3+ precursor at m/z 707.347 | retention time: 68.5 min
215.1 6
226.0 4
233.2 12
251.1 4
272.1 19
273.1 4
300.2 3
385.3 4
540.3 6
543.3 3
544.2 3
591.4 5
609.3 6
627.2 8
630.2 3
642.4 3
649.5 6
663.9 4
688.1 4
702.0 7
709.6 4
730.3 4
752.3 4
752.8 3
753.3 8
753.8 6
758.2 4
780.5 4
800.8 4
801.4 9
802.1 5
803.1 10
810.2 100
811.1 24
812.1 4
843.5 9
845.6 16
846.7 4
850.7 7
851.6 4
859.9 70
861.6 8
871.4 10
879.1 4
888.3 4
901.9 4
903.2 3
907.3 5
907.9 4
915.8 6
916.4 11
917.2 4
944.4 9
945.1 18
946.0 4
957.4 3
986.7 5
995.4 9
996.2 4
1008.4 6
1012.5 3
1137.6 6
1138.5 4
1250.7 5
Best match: LGENEYHLFRDEDVLGTL (confidence 99%)
Theoretical neutral mass: 2119.0222 Da
Intensity explained: 43%
Bonds covered: 9 of 17
Observed mass: 2119.019 Da
Peptide ends: one end was not made by the enzyme
Residues whose order the peaks leave open: L1-E3, N4-E5, Y6-H7, L8-R10, E12-D13, T17-L18
Fragment annotation: y2 233.2 | y8 861.6 | b3 300.2 | b5 543.3 | b7 843.5 | b11^2 688.1 | b13^2 810.2 | b14^2 859.9 | b15^2 916.4 | b16^2 944.4 | y4-18 385.3 | b17^2 or y17-18^2 995.4

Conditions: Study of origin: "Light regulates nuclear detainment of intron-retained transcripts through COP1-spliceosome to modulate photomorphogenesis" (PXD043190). This sample is of Arabidopsis thaliana origin. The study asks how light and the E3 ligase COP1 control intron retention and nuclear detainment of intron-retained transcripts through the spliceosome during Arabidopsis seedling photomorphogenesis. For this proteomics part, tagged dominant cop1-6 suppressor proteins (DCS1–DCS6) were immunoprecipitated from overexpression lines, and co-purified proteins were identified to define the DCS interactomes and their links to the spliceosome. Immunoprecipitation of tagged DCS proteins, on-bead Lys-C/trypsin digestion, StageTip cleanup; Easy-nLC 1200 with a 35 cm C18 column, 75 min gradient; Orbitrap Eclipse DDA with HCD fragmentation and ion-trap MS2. For digestion, trypsin was used. Fragmentation was carried out by HCD. MS2 resolution: low (0.5 m/z tolerance).